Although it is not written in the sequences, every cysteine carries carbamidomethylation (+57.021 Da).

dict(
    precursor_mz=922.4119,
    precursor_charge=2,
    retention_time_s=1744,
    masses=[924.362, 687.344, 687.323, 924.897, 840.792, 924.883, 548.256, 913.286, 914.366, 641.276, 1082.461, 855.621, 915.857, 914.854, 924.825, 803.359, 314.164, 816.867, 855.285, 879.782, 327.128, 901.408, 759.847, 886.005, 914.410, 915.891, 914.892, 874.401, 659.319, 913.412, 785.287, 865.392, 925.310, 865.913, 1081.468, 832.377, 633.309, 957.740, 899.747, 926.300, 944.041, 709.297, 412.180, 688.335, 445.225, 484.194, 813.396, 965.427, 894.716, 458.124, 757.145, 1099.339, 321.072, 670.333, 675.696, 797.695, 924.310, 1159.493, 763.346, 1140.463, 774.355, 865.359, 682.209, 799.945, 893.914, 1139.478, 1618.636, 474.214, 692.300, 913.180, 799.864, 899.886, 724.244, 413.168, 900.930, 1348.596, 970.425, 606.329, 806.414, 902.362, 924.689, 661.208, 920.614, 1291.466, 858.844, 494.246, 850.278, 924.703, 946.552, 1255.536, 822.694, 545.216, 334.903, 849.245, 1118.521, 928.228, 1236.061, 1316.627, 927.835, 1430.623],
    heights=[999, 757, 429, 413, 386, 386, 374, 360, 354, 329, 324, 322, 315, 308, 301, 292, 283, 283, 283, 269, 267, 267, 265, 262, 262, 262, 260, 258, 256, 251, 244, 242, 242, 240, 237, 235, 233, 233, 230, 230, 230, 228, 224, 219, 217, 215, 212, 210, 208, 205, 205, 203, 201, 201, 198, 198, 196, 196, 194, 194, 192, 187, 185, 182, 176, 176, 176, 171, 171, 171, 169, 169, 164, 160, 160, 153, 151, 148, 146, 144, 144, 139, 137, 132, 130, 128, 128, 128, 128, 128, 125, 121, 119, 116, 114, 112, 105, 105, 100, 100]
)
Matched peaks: {"687.344": "y5", "1316.627": "y11", "759.847": "y13²⁺", "413.168": "b4", "641.276": "b6", "914.366": "b9", "692.300": "b13²⁺", "799.864": "y14-NH3²⁺", "1139.478": "b11-H2O", "1140.463": "b11-NH3", "913.412": "prec-H2O²⁺"}
Assignment: DLN(-17.03)SDIGTDKDPEQWK
Certainty: 0.30

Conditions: Recorded for this sample: organism: Macaca fascicularis; material: sperm. Digestion of the proteins employed trypsin. For these measurements the instrument was timsTOF Pro.